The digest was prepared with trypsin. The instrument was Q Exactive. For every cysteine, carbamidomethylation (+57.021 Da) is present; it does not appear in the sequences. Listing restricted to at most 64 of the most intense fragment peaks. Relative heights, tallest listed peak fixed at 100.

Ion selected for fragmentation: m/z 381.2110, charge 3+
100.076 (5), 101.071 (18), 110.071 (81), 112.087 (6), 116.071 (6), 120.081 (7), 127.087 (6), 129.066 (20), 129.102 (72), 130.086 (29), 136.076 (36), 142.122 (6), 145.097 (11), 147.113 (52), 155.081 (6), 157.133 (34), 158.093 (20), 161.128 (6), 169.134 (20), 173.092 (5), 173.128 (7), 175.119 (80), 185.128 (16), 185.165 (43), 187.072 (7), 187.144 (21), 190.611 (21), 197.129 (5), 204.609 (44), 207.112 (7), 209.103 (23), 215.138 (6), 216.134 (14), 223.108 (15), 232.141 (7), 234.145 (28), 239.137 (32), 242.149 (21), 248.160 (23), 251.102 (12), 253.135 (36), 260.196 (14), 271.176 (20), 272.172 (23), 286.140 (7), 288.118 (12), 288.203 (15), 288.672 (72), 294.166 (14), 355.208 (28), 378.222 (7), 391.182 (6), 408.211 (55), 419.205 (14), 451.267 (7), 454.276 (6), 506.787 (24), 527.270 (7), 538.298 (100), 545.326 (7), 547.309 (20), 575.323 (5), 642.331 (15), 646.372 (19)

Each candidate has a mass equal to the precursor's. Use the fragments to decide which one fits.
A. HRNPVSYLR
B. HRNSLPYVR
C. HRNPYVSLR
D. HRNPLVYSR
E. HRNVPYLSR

Option: A; peptide: HRNPVSYLR.

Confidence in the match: 0.99
Fragment annotation: immonium H at 110.071, immonium R-17 at 112.087, immonium Y at 136.076, y(1)-17 at 158.093, y(1) at 175.119, b(3)^2+ at 204.609, b(4)^2+ at 253.135, y(2)-17 at 271.176, y(2) at 288.203, b(2) at 294.166, b(3)-17 at 391.182, b(3) at 408.211, b(7)-17^2+ at 419.205, y(3) at 451.267, y(4) at 538.298